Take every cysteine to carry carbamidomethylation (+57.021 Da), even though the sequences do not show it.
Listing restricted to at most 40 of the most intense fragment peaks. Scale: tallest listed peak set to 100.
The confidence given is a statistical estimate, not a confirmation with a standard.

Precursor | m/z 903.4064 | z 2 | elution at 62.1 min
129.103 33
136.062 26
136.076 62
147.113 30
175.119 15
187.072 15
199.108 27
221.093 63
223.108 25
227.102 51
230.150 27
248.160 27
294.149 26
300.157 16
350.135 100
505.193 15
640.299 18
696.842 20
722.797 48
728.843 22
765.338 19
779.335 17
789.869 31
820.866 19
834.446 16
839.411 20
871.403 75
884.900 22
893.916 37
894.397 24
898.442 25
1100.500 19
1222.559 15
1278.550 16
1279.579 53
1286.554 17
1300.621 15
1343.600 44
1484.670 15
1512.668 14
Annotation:
- 147.11: y1
- 294.15: y2
- 898.44: y7
- 1100.50: y9
- 1286.55: y11
- 1343.60: y12
- 728.84: y13 2+
- 221.09: b2
- 350.14: b3
- 1278.55: b12
- 1512.67: b14
- 129.10: y1-H2O
- 230.15: y2-CH4SO
- 834.45: y7-CH4SO
- 696.84: y13-CH4SO 2+
- 1484.67: a14
- 871.40: p-CH4SO 2+
- 894.40: p-H2O 2+
- 300.16: GEL internal
- 136.08: immonium Y
Rank 1: YGELGGESDVRDAYM[Oxidation]K 0.99
Modifications: oxidation on M15
Chemical formula: C76H116N20O29S
Mass error: +2.5 ppm
Share of listed intensity explained: 56%
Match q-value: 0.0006
Neutral mass: 1804.798 Da

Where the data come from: The study's record names Caenorhabditis elegans and Homo sapiens. Protease for the digest: trypsin. Tandem mass spectra were obtained on Q Exactive HF by means of HCD fragmentation.